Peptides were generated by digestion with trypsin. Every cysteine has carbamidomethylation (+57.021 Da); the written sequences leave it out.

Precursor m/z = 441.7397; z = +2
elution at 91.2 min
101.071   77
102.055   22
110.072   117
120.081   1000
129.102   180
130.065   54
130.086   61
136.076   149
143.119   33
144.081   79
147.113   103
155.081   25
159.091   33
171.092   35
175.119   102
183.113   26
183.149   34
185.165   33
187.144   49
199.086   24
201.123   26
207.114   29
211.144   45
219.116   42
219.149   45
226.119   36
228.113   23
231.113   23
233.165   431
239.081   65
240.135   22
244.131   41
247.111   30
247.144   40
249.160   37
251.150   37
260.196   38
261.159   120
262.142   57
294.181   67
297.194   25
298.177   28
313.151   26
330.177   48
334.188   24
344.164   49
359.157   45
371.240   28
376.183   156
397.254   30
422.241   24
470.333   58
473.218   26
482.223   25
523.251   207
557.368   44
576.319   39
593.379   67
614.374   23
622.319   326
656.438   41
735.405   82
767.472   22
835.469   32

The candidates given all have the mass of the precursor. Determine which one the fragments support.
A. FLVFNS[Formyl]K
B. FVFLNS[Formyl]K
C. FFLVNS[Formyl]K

Answer: A (FLVFNS[Formyl]K). Tally of matched b and y ions: 7 for A, 5 for B and 4 for C.

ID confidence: 0.85
Peaks accounted for:
  147.113 y1
  262.142 y2
  376.183 y3
  523.251 y4
  622.319 y5
  735.405 y6
  261.159 b2
  129.102 y1-H2O
  130.086 y1-NH3
  244.131 y2-H2O
  359.157 y3-NH3
  233.165 a2
  219.149 internal-VF-CO
  247.144 internal-VF
  120.081 imm(F)